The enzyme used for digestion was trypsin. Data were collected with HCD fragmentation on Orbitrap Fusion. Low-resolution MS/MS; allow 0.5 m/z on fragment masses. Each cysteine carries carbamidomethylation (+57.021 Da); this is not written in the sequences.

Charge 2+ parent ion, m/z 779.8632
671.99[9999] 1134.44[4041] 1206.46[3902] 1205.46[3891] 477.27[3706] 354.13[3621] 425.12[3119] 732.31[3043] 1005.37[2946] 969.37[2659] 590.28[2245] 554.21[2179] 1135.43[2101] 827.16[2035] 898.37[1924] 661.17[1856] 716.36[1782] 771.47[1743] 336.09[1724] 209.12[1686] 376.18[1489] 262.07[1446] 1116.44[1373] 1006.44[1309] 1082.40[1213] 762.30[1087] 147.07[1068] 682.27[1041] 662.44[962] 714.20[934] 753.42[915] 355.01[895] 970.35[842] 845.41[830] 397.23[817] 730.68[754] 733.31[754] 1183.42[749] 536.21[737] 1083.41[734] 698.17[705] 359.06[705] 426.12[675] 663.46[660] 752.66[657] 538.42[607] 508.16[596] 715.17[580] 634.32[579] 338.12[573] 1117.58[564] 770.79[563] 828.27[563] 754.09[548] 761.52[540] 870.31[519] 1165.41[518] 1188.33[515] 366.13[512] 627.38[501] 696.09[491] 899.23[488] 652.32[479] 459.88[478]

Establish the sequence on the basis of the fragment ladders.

From precursor m/z 779.8632 and charge 2+, the neutral mass comes to 1557.712 Da.

With water plus a proton (19.018) as the starting point, the y ladder from the C-terminus reads:
y1 147.07: +128.05 = K/Q
y2 262.07: +115.00 = D
y3 376.18: +114.11 = N
y4 477.27: +101.09 = T
y5 590.28: +113.01 = L/I
y6 661.17: +70.89 = A
y7 732.31: +71.14 = A
y8 845.41: +113.10 = L/I
y9 1005.37: +159.96 = C(+57.02)
y10 1134.44: +129.07 = E
y11 1205.46: +71.02 = A
What remains between the final y ion and the whole peptide (MH+)? 353.26 = residues left unassigned

For the b series, read from the N-terminus and start from a proton (1.007):
b ion 354.13: +353.12 = residues left unassigned
b ion 425.12: +70.99 = A
b ion 554.21: +129.09 = E
b ion 714.20: +159.99 = C(+57.02)
b ion 827.16: +112.96 = L/I
b ion 898.37: +71.21 = A
b ion 969.37: +71.00 = A
b ion 1082.40: +113.03 = L/I
b ion 1183.42: +101.02 = T
Beyond the last b ion, up to the whole peptide (MH+, less water): 357.29 = residues left unassigned

These steps get as far as [gap 353.12]AECLAALTND(K/Q), leaving the gaps open. L stands for leucine or isoleucine, which have the same mass.

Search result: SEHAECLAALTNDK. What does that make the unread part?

SEH weighs 353.134, for the gap of 353.12.
Peptide mass: 1557.709 Da (calculated).

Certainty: 99%
Assigned peaks:
* 147.07 = y(1)
* 262.07 = y(2)
* 336.09 = b(3)-H2O
* 354.13 = b(3)
* 355.01 = b(3) M+1
* 359.06 = y(3)-NH3
* 376.18 = y(3)
* 425.12 = b(4)
* 426.12 = b(4) M+1
* 477.27 = y(4)
* 536.21 = b(5)-H2O
* 554.21 = b(5)
* 590.28 = y(5)
* 661.17 = y(6)
* 671.99 = y(12)++
* 696.09 = b(6)-H2O
* 714.20 = b(6)
* 732.31 = y(7)
* 733.31 = y(7) M+1
* 770.79 = precursor-H2O++
* 827.16 = b(7)
* 828.27 = b(7) M+1
* 845.41 = y(8)
* 870.31 = a(8)
* 898.37 = b(8)
* 899.23 = b(8) M+1
* 969.37 = b(9)
* 970.35 = b(9) M+1
* 1005.37 = y(9)
* 1006.44 = y(9) M+1
* 1082.40 = b(10)
* 1083.41 = b(10) M+1
* 1116.44 = y(10)-H2O
* 1117.58 = y(10)-H2O M+1
* 1134.44 = y(10)
* 1135.43 = y(10) M+1
* 1165.41 = b(11)-H2O
* 1183.42 = b(11)
* 1205.46 = y(11)